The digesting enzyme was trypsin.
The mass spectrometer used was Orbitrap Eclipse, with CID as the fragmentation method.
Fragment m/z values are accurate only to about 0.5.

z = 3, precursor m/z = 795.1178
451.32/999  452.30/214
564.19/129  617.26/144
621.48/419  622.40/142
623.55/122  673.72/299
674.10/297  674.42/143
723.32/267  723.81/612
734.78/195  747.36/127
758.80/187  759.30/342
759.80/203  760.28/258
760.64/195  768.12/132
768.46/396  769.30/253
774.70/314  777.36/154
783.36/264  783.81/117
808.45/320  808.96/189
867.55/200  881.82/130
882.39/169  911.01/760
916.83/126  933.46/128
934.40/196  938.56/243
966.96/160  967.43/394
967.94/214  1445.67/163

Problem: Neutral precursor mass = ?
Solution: Applying (m/z − 1.00728) × 3 yields 2382.332 Da.

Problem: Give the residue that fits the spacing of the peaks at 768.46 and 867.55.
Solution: Here the gap is 99.09, a match for valine (V) with its residue mass of 99.07.

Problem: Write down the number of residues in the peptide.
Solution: Its length is 18 residues.

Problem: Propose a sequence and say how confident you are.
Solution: [TMTpro]-EEIASVGAGDIVAVM[Oxidation]GLK[TMTpro], probability 99%

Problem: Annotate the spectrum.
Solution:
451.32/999 [y1]  452.30/214 [y1 M+1]
564.19/129 [unassigned]  617.26/144 [b10^2]
621.48/419 [y3]  622.40/142 [y3 M+1]
623.55/122 [unassigned]  673.72/299 [b11^2]
674.10/297 [unassigned]  674.42/143 [unassigned]
723.32/267 [unassigned]  723.81/612 [b12^2]
734.78/195 [unassigned]  747.36/127 [b4]
758.80/187 [unassigned]  759.30/342 [b13^2]
759.80/203 [unassigned]  760.28/258 [unassigned]
760.64/195 [unassigned]  768.12/132 [unassigned]
768.46/396 [y4]  769.30/253 [y4 M+1]
774.70/314 [unassigned]  777.36/154 [unassigned]
783.36/264 [unassigned]  783.81/117 [unassigned]
808.45/320 [b14^2]  808.96/189 [unassigned]
867.55/200 [y5]  881.82/130 [unassigned]
882.39/169 [b15^2]  911.01/760 [unassigned]
916.83/126 [unassigned]  933.46/128 [b6]
934.40/196 [unassigned]  938.56/243 [y6]
966.96/160 [unassigned]  967.43/394 [b17^2]
967.94/214 [unassigned]  1445.67/163 [b12]

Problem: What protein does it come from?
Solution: Elongation factor G (fusA, A0A291QDD4), residues 377 to 394.

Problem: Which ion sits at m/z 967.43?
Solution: The peak at m/z 967.43 belongs to b17^2, i.e. the first 17 residues (EEIASVGAGDIVAVMGL), charge 2+.

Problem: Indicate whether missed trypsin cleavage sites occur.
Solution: None were missed.

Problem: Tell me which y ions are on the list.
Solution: y1, y3, y4, y5 and y6.